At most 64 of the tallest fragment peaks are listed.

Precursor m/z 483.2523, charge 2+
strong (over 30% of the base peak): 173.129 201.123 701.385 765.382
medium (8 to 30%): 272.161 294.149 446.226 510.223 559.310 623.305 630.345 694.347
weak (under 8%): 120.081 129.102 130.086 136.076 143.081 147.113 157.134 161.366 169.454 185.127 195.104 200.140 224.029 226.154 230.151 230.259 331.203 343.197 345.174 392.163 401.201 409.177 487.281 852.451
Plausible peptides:
  SLAALTDM(ox)K (0.99)
PTMs: oxidation on M8
Formula: C40H72N10O15S
Mass error: +0.1 ppm
Share of listed intensity explained: 94%
Backbone bonds with an ion: 7 of 8
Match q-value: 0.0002
Species: Trichoplusia ni
Observed mass: 964.490 Da
Annotation:
173.129 → a(2)
765.382 → y(7)
701.385 → y(7)-CH4SO
201.123 → b(2)
694.347 → y(6)
510.223 → y(4)
294.149 → y(2)
630.345 → y(6)-CH4SO
272.161 → b(3)
623.305 → y(5)
446.226 → y(4)-CH4SO
559.310 → y(5)-CH4SO
409.177 → y(3)
230.151 → y(2)-CH4SO
129.102 → y(1)-H2O
343.197 → b(4)
157.134 → int LA-CO
143.081 → int AA
345.174 → y(3)-CH4SO
401.201 → int ALTD
147.113 → y(1)
185.127 → int LA
130.086 → y(1)-NH3

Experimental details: Species listed for the study: Spodoptera frugiperda and Trichoplusia ni. Sample details: strain: High Five; material: cells; extract: tryptic peptides, high pH reversed-phase prefractionated; method: MaxQuant Andromeda peak list, HCD FTMS. Proteolysis: trypsin. The peak lists were processed by MaxQuant, which moves fragments of known charge to their 1+ m/z.